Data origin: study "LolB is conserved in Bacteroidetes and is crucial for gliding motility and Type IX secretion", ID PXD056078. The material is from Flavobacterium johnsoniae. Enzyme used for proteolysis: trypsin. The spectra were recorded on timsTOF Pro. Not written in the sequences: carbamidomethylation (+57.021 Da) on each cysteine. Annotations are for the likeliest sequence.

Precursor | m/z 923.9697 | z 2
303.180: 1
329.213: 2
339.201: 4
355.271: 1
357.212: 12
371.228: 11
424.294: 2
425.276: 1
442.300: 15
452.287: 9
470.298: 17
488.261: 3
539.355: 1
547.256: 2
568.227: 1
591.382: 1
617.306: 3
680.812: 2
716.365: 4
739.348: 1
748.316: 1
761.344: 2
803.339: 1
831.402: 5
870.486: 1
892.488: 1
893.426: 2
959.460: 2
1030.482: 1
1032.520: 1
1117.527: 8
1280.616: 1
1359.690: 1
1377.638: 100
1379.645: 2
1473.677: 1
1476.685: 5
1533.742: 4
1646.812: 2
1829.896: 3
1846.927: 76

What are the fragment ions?
y2 +QR 303.180
y4 +NA 488.261
y5 +E 617.306
y6 +V 716.365
y7 +D 831.402
y8 +Q 959.460
y9 +A 1030.482
y10 +S 1117.527
y12 +PY 1377.638
y13 +V 1476.685
y14 +G 1533.742
y15 +L 1646.812
b4 371.228
b5 +V 470.298
b13 1359.690
y12-NH3²⁺ 680.812
b5-H2O 452.287
b9-H2O 870.486
parent 1846.927
internal-SLGV 357.212
internal-PYSAQ 547.256

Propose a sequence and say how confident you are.
ISLGVPYSAQDVENAQR (very high, 99%)

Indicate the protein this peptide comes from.
cytochrome-c oxidase (SAMN05444388_105281, A0A1M5PA30), residues 644 to 660.